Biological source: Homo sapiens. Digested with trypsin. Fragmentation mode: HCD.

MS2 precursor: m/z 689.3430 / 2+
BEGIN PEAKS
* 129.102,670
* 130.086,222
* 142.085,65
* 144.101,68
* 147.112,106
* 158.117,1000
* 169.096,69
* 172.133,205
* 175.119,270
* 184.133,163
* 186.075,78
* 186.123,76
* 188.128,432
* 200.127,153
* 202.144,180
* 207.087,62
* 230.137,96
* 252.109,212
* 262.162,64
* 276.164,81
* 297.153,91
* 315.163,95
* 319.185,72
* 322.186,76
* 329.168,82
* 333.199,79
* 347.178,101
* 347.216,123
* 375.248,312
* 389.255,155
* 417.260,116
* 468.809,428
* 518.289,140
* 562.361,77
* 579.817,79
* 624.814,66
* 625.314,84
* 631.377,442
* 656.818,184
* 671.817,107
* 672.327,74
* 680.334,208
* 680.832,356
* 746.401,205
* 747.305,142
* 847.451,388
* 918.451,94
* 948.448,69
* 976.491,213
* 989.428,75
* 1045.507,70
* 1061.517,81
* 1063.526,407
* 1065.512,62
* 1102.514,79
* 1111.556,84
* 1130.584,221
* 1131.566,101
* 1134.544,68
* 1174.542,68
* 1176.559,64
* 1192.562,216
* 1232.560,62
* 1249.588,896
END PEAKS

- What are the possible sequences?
  KGESQ(+0.98)TDIEITR, very strong

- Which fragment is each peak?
  * 169.096 = b2-NH3
* 175.119 = y1
* 186.123 = b2
* 276.164 = y2
* 297.153 = b3-H2O
* 315.163 = b3
* 389.255 = y3
* 518.289 = y4
* 631.377 = y5
* 680.334 = parent-H2O^2+
* 680.832 = parent-NH3^2+
* 746.401 = y6
* 747.305 = b7
* 847.451 = y7
* 976.491 = y8
* 989.428 = b9
* 1045.507 = y9-H2O
* 1063.526 = y9
* 1102.514 = b10
* 1174.542 = y10-H2O
* 1192.562 = y10
* 1232.560 = y11-NH3
* 1249.588 = y11

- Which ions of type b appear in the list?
  b2, b3, b7, b9 and b10.

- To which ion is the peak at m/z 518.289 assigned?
  The ion at m/z 518.289 is y4, corresponding to the last 4 residues (EITR), charge 1+.

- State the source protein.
  T-complex protein 1 subunit gamma (CCT3, P49368), residues 249 to 260.

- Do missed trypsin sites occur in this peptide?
  1 (after K1).